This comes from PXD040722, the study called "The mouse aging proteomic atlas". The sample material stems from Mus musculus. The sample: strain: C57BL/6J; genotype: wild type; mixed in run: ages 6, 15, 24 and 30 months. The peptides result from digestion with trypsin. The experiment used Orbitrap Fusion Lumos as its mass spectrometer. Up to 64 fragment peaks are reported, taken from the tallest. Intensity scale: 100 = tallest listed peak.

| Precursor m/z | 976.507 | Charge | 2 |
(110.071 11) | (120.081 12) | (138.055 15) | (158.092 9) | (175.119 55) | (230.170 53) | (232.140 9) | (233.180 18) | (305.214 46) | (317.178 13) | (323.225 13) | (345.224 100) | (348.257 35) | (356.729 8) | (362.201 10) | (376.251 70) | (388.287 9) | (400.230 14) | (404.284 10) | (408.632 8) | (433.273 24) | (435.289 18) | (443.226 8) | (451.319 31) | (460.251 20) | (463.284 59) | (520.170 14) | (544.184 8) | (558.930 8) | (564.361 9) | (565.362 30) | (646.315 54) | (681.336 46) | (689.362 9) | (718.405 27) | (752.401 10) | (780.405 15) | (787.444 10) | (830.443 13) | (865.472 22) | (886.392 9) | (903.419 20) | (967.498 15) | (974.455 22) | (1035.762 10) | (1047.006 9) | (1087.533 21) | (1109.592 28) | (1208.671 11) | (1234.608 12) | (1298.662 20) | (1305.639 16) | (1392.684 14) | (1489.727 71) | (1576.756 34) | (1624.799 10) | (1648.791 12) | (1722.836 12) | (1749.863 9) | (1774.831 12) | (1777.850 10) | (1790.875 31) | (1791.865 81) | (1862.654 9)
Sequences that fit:
#1 [TMTpro]-ASPSAFLAGAEGEDLGR | high, 99%
Formula: C78[13C]7H135N21[15N]2O29 | Calculated monoisotopic mass: 1950.9972 Da | Intensity explained: 54% | Bond coverage: 13 of 16 | Protein: AP-5 complex subunit beta-1 (Ap5b1, Q3TAP4) | Neutral mass: 1950.999 Da | Order not fixed by the main ion series: G9-E11, G12-E13
Fragment ions: y3 = 345.224 | y15 = 1489.727 | b1 = 376.251 | b2 = 463.284 | y1 = 175.119 | y6 = 646.315 | intact tag = 305.214 | a1 = 348.257 | y16 = 1576.756 | b5 = 718.405 | y10 = 974.455 | b6 = 865.472 | y11 = 1087.533 | y9 = 903.419 | y4 = 460.251 | a2 = 435.289 | y13 = 1305.639 | precursor-H2O(2+) = 967.498 | y14 = 1392.684 | immonium F = 120.081 | y12 = 1234.608 | y1-NH3 = 158.092 | y2 = 232.140 | y9-NH3 = 886.392 | y4-NH3 = 443.226